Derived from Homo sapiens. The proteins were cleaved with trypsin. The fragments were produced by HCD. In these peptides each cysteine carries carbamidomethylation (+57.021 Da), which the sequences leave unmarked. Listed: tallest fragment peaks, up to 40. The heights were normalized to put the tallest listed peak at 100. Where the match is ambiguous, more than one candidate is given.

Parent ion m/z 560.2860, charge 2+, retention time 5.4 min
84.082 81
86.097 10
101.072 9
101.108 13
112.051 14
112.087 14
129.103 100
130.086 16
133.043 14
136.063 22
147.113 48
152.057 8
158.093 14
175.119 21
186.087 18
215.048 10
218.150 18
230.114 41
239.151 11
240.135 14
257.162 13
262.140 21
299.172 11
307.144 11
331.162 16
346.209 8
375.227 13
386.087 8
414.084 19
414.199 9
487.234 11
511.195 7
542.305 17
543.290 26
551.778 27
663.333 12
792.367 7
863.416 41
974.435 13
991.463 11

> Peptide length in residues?
It contains 11 residues.

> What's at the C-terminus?
Lysine, written K.

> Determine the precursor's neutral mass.
With 1.00728 as the proton mass, (m/z − 1.00728) × 2 = 1118.557 Da.

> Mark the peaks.
84.082 is K-17 immonium | 101.072 is Q immonium | 101.108 is a1 | 129.103 is y1-18 | 130.086 is y1-17 | 147.113 is y1 | 218.150 is y2 | 239.151 is b2-18 | 240.135 is b2-17 | 257.162 is b2 | 487.234 is b10^2 | 551.778 is p-17^2 | 663.333 is y7 | 792.367 is y8 | 863.416 is y9 | 974.435 is y10-17 | 991.463 is y10

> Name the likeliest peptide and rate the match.
KQAESASEAAK
Confidence in the match: confident